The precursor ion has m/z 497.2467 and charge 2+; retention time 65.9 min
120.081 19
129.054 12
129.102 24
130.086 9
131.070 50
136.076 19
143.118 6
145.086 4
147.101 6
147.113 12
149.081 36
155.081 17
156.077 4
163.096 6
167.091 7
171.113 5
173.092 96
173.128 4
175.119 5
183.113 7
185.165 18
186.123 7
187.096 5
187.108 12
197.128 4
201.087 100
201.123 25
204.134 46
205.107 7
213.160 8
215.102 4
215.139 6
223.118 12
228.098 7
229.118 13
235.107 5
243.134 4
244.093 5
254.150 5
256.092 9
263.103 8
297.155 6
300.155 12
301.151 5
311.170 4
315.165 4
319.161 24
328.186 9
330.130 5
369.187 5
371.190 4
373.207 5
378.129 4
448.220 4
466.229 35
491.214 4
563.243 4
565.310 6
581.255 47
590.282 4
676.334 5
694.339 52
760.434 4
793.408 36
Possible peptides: {"AEVLDFDGK": 0.99}
Elemental formula: C44H68N10O16
Cleavages seen: 7 of 8
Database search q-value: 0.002
From protein: Uncharacterized protein (AXG93_4225s1010, A0A176WRP2)
Position in protein: 116-124
Organism: Marchantia polymorpha
Precursor neutral mass: 992.479 Da
Fragment assignments: imm(F) (120.081), y1-H2O (129.102), y1-NH3 (130.086), y1 (147.113), a2 (173.092), VL-CO internal (185.165), y2-H2O (186.123), y2-NH3 (187.108), b2 (201.087), EV-CO internal (201.123), y2 (204.134), VL internal (213.160), EV internal (229.118), DF-CO internal (235.107), DF internal (263.103), b3 (300.155), y3-H2O (301.151), y3 (319.161), VLD internal (328.186), DFD internal (378.129), y4-H2O (448.220), y4 (466.229), LDFD internal (491.214), y5-H2O (563.243), y5 (581.255), y6-H2O (676.334), y6 (694.339), y7 (793.408)

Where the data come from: Biological source: Marchantia polymorpha. Peptides were produced with trypsin as the protease. Fragment spectra were generated by HCD and measured on Orbitrap Exploris 480.